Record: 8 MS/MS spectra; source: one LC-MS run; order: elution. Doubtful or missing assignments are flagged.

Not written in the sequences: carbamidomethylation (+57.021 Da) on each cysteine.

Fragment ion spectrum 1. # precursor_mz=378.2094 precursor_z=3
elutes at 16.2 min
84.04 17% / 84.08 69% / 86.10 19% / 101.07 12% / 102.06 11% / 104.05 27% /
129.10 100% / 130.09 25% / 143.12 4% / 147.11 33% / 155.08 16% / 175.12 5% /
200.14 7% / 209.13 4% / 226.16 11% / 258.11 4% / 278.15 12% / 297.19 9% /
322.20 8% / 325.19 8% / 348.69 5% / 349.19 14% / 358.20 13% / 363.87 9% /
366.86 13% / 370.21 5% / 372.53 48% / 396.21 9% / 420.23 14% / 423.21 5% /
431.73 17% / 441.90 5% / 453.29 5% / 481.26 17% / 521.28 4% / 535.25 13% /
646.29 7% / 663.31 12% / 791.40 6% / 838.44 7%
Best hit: (carb)-KVAKQDAAMK (confidence 0.75); or K(carb)VAKQDAAMK (confidence 0.15)
Same sequence; the site is what is uncertain.
Organism: Homo sapiens | Neutral mass: 1131.606 Da
Assigned peaks, assuming the first:
ion	m/z
y1	147.11
y2	278.15
y3	349.19
y4	420.23
y5	535.25
y6	663.31
y7	791.40
y7²⁺	396.21
y8²⁺	431.73
y9²⁺	481.26
y1-H2O	129.10
y1-NH3	130.09
y6-NH3	646.29
y8-NH3²⁺	423.21
b3-NH3	325.19
b4-NH3	453.29
b6-NH3²⁺	348.69
b8-NH3	838.44
precursor-NH3³⁺	372.53
int. AK	200.14
int. DAA	258.11
immonium Q-NH3	84.04
immonium K-NH3	84.08
immonium Q	101.07
immonium M	104.05

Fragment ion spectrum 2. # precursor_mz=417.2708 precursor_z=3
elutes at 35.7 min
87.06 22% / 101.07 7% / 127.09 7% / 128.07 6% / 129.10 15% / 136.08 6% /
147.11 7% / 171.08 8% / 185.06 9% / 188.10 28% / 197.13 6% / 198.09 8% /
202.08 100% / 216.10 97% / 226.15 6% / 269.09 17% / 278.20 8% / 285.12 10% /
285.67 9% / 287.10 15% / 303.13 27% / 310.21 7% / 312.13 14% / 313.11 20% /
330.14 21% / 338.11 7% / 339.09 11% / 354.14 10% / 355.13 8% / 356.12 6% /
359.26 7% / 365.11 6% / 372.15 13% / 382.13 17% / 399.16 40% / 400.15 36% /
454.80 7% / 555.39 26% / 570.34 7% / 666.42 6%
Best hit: GK(carb)LPKQPVIVK (confidence 0.30); or GKLPK(carb)QPVIVK (confidence 0.05)
Same sequence; the site is what is uncertain.
Neutral mass: 1248.791 Da
Assigned peaks, assuming the first:
ion	m/z
y1	147.11
y3	359.26
y5	555.39
y5²⁺	278.20
y8²⁺	454.80
y1-H2O	129.10
y6-NH3	666.42
immonium Q	101.07

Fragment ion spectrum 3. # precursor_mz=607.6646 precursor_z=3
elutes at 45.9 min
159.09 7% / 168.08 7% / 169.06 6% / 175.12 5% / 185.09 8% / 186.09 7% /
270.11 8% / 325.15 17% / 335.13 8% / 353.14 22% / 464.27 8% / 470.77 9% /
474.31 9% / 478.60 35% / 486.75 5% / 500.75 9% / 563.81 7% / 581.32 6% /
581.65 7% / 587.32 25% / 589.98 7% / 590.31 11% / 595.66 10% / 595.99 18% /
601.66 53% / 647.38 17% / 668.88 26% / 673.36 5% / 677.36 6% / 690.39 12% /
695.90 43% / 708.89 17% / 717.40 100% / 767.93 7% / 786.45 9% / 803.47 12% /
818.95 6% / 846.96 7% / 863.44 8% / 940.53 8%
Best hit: QGTTPPIWHLTDKK(carb)R (confidence 0.45); or QGTTPPIWHLTDK(carb)KR (confidence 0.45)
Same sequence; the site is what is uncertain.
Organism: Homo sapiens | Neutral mass: 1819.972 Da
Assigned peaks, assuming the first:
ion	m/z
y1	175.12
y3	474.31
y5	690.39
y6	803.47
y7	940.53
y7²⁺	470.77
y8²⁺	563.81
y10²⁺	668.88
y11²⁺	717.40
y12²⁺	767.93
y14²⁺	846.96
b2	186.09
y5-NH3	673.36
y6-NH3	786.45
y11-NH3²⁺	708.89
b2-H2O	168.08
b2-NH3	169.06
b3-NH3	270.11
b7-H2O	677.36
b8-H2O	863.44
b9-H2O²⁺	500.75
precursor-H2O³⁺	601.66
immonium W	159.09

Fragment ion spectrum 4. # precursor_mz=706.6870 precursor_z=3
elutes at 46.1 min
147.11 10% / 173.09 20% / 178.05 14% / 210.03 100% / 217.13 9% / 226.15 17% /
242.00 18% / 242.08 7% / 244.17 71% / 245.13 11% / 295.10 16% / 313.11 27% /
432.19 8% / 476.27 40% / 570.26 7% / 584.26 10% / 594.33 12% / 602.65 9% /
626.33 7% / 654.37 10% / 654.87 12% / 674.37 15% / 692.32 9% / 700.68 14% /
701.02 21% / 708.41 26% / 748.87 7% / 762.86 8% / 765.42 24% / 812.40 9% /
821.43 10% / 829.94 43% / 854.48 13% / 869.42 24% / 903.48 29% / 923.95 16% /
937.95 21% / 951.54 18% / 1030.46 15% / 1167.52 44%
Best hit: D(-h2o)GSAFEDGLRHPFIVNHPK (confidence 0.70); or DGS(-h2o)AFEDGLRHPFIVNHPK (confidence 0.15)
Same sequence; the site is what is uncertain.
Organism: Homo sapiens | Neutral mass: 2117.039 Da
Assigned peaks, assuming the first:
ion	m/z
y1	147.11
y2	244.17
y5	594.33
y7	854.48
y8	951.54
y8²⁺	476.27
y13²⁺	765.42
y14²⁺	829.94
y15²⁺	903.48
y16³⁺	626.33
b3	242.08
b4	313.11
b10	1030.46
b11	1167.52
b11²⁺	584.26
b14²⁺	762.86
b15²⁺	812.40
b16²⁺	869.42
b17²⁺	937.95
y2-H2O	226.15
y14-NH3²⁺	821.43
b4-H2O	295.10
precursor-H2O³⁺	700.68
precursor-NH3³⁺	701.02
int. PF-CO	217.13
int. PF	245.13

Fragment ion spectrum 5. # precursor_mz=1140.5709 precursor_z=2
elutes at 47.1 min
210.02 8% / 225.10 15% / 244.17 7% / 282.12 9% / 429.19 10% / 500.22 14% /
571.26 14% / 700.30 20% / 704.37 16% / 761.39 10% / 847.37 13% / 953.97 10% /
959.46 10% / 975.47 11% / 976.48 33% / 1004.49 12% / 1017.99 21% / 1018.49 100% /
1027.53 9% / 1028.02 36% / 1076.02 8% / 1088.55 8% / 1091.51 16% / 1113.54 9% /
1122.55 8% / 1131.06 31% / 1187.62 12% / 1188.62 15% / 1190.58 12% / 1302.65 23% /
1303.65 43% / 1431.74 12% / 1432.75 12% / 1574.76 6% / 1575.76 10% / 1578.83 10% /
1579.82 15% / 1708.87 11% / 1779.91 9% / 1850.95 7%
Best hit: SHGFAAEFKLVDQSGPPHEPK selected as M+2 (confidence 0.99)
Chemical formula: C103H152N28O31 | Theoretical neutral mass: 2277.1178 Da | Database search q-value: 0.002 | Organism: Homo sapiens | Neutral mass: 2279.127 Da (M+2 peak)
Assigned peaks:
ion	m/z
y2	244.17
y6	704.37
y7	761.39
y9	976.48
y10	1091.51
y11	1190.58
y12	1303.65
y14	1578.83
y19²⁺	1027.53
b2	225.10
b3	282.12
b4	429.19
b5	500.22
b6	571.26
b7	700.30
b8	847.37
b9	975.47
b10	1088.55
b11	1187.62
b12	1302.65
b15	1574.76
y9-NH3	959.46
y19²⁺ 13C	1028.02
b11 13C	1188.62
b15 13C	1575.76
y14 13C	1579.82

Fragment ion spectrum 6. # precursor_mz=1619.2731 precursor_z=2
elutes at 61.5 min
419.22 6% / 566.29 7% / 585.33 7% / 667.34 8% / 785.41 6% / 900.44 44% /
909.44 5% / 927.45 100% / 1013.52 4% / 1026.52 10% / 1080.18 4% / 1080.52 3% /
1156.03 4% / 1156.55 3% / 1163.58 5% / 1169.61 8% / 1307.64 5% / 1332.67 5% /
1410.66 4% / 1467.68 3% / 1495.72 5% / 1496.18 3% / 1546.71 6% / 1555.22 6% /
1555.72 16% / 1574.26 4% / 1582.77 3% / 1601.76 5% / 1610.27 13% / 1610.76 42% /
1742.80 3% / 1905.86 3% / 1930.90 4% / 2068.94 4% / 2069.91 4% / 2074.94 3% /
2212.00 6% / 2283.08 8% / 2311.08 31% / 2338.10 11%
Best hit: ISRVEAEDVGVYYCANLQ(deam)ELPYTFGGGTK (confidence 0.40); or ISRVEAEDVGVYYCAN(deam)LQELPYTFGGGTK (confidence 0.30)
Same sequence; the site is what is uncertain.
Neutral mass: 3236.532 Da
Assigned peaks, assuming the first:
ion	m/z
y5	419.22
y6	566.29
y7	667.34
y9	927.45
y21	2338.10
b5	585.33
b7	785.41
b8	900.44
b20	2311.08
b20²⁺	1156.03
y9-H2O	909.44
a20	2283.08
precursor-H2O²⁺	1610.27
precursor-NH3²⁺	1610.76

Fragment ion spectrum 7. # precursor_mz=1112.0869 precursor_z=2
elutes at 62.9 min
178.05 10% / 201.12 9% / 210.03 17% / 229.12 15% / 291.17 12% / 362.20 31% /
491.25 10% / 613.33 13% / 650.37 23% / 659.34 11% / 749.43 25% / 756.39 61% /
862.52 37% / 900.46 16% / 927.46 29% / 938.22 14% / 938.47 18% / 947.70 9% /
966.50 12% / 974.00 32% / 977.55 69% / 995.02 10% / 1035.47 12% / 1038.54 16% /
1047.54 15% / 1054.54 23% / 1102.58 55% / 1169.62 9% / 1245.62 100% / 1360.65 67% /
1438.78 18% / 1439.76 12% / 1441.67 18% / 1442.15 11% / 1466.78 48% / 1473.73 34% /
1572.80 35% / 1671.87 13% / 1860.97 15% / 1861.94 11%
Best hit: FKFQVVIN(deam)GREFPPAEAGSK selected as M+1 (confidence 0.90)
Chemical formula: C103H156N26O29 | Theoretical neutral mass: 2221.1532 Da | Organism: Homo sapiens | Neutral mass: 2222.159 Da (M+1 peak)
Assigned peaks:
ion	m/z
y3	291.17
y4	362.20
y5	491.25
y7	659.34
y8	756.39
y12	1245.62
y13	1360.65
y14	1473.73
y15	1572.80
y16	1671.87
y17²⁺	900.46
y18²⁺	974.00
b5	650.37
b6	749.43
b7	862.52
b8	977.55
b12	1466.78
b16	1860.97
b17²⁺	966.50
b18²⁺	995.02
b19²⁺	1038.54
a12	1438.78
precursor-H2O²⁺	1102.58
int. IN(deam)-CO	201.12
int. IN(deam)	229.12

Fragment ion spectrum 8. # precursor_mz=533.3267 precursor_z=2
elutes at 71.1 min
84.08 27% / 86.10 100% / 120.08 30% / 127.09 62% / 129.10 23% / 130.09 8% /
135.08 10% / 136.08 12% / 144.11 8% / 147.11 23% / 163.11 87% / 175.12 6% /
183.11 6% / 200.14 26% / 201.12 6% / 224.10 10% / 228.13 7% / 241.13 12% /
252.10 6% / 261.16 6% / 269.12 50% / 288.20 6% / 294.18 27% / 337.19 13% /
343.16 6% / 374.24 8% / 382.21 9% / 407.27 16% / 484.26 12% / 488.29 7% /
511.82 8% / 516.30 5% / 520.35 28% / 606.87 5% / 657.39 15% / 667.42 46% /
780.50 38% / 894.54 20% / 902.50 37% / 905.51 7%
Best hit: K(carb)NIFLLFK (confidence 0.85)
Chemical formula: C53H84N12O11 | Theoretical neutral mass: 1064.6383 Da | Organism: Homo sapiens | Neutral mass: 1064.639 Da
Assigned peaks:
ion	m/z
y1	147.11
y2	294.18
y3	407.27
y4	520.35
y5	667.42
y6	780.50
y7	894.54
y1-H2O	129.10
y1-NH3	130.09
b2-NH3	269.12
b3-NH3	382.21
a1	144.11
int. NI-CO	200.14
int. NI	228.13
int. IF	261.16
int. IFL	374.24
int. NIFL	488.29
immonium K-NH3	84.08
immonium L/I	86.10
immonium F	120.08

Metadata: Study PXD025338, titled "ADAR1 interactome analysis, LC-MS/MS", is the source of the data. The sample under study is from Homo sapiens. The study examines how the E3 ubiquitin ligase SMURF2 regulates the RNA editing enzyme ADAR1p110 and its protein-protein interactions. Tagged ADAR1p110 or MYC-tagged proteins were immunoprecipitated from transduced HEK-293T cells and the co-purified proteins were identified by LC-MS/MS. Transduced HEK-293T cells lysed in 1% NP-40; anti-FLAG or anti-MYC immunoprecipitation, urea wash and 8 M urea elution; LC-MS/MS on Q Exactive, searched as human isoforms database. Experimental condition: strain: HEK-293T; material: cells. Digestion: trypsin. The instrument was Q Exactive, and the fragmentation method was HCD.